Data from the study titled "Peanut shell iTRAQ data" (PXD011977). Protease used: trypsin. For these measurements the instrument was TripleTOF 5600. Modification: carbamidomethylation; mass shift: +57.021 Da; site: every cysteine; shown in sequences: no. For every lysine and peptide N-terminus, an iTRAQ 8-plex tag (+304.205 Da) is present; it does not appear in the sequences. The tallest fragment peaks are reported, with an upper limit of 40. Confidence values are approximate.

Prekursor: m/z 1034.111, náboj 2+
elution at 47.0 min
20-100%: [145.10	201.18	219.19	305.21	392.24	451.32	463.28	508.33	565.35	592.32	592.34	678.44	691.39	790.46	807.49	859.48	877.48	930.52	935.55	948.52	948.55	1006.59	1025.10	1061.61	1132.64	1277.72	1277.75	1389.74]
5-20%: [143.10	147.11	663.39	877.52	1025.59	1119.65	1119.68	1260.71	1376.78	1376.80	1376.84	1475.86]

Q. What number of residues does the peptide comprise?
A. 15 residues in total.

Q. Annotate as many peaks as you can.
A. 305.21 = tag ion; 392.24 = b1+; 451.32 = y1+; 463.28 = b2+; 508.33 = y2+; 565.35 = y3+; 592.32 = b3+; 663.39 = a4+; 678.44 = y4+; 691.39 = b4+; 790.46 = b5+; 807.49 = y5+; 859.48 = b6-H2O+; 877.48 = b6+; 930.52 = b7-H2O+; 935.55 = y6+; 948.52 = b7+; 1006.59 = y7+; 1025.10 = precursor-H2O++; 1025.59 = precursor-NH3++; 1061.61 = b8+; 1119.68 = y8+; 1132.64 = b9+; 1260.71 = b10+; 1277.72 = y10+; 1376.80 = y11+; 1389.74 = b11+; 1475.86 = y12+

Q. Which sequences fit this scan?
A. SAEVVSAIAQELGGK 99%

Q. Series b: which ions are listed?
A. b1, b2, b3, b4, b5, b6, b7, b8, b9, b10 and b11.

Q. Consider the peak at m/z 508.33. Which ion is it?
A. The identity of the m/z 508.33 peak is y2+: the last 2 residues (GK), charge 1+.